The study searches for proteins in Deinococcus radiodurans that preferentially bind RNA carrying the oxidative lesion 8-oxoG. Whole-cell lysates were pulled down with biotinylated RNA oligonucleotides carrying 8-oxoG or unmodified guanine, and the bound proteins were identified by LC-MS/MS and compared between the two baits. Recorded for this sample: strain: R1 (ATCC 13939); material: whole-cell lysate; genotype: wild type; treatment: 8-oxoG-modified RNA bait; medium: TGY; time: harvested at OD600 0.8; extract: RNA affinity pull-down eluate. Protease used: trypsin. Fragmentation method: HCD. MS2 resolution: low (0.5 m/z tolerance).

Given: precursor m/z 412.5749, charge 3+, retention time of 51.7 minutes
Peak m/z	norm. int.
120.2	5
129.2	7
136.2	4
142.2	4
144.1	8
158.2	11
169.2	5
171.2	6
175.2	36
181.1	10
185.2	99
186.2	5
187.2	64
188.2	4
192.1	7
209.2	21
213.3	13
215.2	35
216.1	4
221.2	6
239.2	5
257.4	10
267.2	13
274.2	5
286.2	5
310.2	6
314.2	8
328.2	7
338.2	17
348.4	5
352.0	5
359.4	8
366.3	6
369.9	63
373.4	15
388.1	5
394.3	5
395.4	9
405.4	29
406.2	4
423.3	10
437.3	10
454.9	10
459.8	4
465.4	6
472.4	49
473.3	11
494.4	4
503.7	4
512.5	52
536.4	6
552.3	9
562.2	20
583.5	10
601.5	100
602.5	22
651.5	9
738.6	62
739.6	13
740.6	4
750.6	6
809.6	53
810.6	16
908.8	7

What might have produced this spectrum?
LVDVAHEVVVR
Conf.: confident
Lower-ranked matches: none found

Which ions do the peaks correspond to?
175.2 -> y1+, 274.2 -> y2+, 373.4 -> y3+, 187.2 -> y3++, 472.4 -> y4+, 601.5 -> y5+, 738.6 -> y6+, 369.9 -> y6++, 809.6 -> y7+, 405.4 -> y7++, 908.8 -> y8+, 454.9 -> y8++, 512.5 -> y9++, 562.2 -> y10++, 213.3 -> b2+, 328.2 -> b3+, 158.2 -> y1-NH3+, 257.4 -> y2-NH3+, 583.5 -> y5-H2O+, 423.3 -> b8-H2O++, 185.2 -> a2+, 473.3 -> y4+ isotope, 602.5 -> y5+ isotope, 739.6 -> y6+ isotope, 810.6 -> y7+ isotope